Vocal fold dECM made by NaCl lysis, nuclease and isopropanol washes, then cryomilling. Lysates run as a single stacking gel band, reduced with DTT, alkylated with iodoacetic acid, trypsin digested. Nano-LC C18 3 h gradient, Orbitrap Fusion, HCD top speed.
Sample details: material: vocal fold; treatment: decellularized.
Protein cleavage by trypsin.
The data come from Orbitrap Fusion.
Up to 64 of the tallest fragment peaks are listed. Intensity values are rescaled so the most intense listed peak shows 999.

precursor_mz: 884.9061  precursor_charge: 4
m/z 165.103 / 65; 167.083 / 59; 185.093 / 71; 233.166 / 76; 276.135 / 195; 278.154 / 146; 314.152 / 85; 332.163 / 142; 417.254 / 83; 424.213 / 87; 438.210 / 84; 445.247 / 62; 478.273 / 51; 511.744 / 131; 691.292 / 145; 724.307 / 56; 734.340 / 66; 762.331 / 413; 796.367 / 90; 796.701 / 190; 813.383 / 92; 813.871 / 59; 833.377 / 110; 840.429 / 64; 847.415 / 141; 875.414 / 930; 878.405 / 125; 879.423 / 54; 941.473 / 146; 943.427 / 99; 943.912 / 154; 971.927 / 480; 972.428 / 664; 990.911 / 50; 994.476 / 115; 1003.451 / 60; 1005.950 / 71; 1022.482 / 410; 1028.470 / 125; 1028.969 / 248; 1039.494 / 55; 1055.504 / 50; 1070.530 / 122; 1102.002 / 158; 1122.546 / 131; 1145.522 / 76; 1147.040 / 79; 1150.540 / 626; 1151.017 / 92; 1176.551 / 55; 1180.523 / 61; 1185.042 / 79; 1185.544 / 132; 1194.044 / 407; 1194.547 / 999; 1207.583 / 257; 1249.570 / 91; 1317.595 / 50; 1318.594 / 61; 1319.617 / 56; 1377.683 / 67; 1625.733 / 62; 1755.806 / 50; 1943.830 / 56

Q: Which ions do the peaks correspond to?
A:
278.154: y2 +MK
478.273: y4 +SI
840.429: y7 +TFN
941.473: y8 +T
1070.530: y9 +E
1207.583: y10 +H
1377.683: y12 +GI
1625.733: y14 +SC[+58.0055]
813.383: y14 2+
943.427: y16 2+ +ME
971.927: y17 2+ +G
1028.470: y18 2+ +L
1102.002: y19 2+ +F
1145.522: y20 2+ +S
1194.044: y21 2+ +P
796.367: y21 3+
691.292: b5
762.331: b6 +A
875.414: b7 +L
438.210: b7 2+
1022.482: b8 +F
511.744: b8 2+
1150.540: b9 +Q
1185.042: y21-H2O 2+
1185.544: y21-NH3 2+
1249.570: y22-NH3 2+
1317.595: b11-NH3
847.415: a7
1122.546: a9
167.083: internal PS-H2O
185.093: internal PS
276.135: internal FQ
314.152: internal PSF-H2O
332.163: internal PSF
445.247: internal PSFL
796.701: y21 3+ M+1
972.428: y17 2+ M+1
1028.969: y18 2+ M+1
1194.547: y21 2+ M+1
1318.594: b11-NH3 M+1

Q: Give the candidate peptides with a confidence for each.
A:
1) FRC[+58.0055]PEALFQPSFLGMESC[+58.0055]GIHETTFNSIMK | confident

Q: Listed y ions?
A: y2, y4, y7, y8, y9, y10, y12, y14, y16, y17, y18, y19, y20 and y21.

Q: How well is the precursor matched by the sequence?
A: Error +0.9 ppm vs. calculated m/z 884.9053.

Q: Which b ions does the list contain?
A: b5, b6, b7, b8 and b9.

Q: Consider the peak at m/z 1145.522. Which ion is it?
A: The peak at m/z 1145.522 is the ion y20 2+, which here means the last 20 residues (SFLGMESCGIHETTFNSIMK), charge 2+.